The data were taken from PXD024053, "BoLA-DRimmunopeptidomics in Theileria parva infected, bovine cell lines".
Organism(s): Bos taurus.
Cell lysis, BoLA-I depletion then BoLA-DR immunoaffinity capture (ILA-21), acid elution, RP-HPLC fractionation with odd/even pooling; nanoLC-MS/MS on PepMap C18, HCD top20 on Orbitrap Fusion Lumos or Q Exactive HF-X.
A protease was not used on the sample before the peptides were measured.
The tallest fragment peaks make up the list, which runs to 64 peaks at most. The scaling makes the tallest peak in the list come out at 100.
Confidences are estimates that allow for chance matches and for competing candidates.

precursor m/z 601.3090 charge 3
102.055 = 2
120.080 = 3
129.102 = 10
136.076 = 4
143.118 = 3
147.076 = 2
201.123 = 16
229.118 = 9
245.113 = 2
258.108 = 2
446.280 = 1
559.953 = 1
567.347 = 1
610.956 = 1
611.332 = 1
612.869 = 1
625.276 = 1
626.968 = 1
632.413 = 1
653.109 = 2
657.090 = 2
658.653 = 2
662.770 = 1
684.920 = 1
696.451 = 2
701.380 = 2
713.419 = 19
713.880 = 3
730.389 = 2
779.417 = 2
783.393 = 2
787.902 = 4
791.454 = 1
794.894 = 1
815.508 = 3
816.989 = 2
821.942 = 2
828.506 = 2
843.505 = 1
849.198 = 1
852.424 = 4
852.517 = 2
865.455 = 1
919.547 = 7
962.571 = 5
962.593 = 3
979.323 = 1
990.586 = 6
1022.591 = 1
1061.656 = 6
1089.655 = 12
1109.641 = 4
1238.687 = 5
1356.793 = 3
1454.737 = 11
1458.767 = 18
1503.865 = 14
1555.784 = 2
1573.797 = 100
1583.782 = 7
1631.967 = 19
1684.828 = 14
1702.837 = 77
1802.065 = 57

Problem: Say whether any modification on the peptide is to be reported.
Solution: No modifications to list.

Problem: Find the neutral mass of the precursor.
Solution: 1800.905 Da, which is the difference m/z − 1.00728 multiplied by 3.

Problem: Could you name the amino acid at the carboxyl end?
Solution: T, that is, threonine.

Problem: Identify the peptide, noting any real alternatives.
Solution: VEDGYEFFAKRQLVT
Conf.: 0.99
Also possible: none found

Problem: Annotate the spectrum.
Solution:
mz,ion
815.51,y7
962.57,y8
1109.64,y9
1238.69,y10
701.38,y11++
1458.77,y12
1573.80,y13
1702.84,y14
229.12,b2
1583.78,b13
102.06,y1-H2O
611.33,y10-NH3++
1555.78,y13-H2O
1684.83,y14-H2O
783.39,b13-H2O++
201.12,a2
120.08,imm(F)
136.08,imm(Y)
Probable second peptide in the scan: GIKFIRQFVPIKVEQ [z=3] - y1 147.08, y6 713.42, b8 990.59, b9 1089.66, y11 1356.79, y12 1503.87, y13 1631.97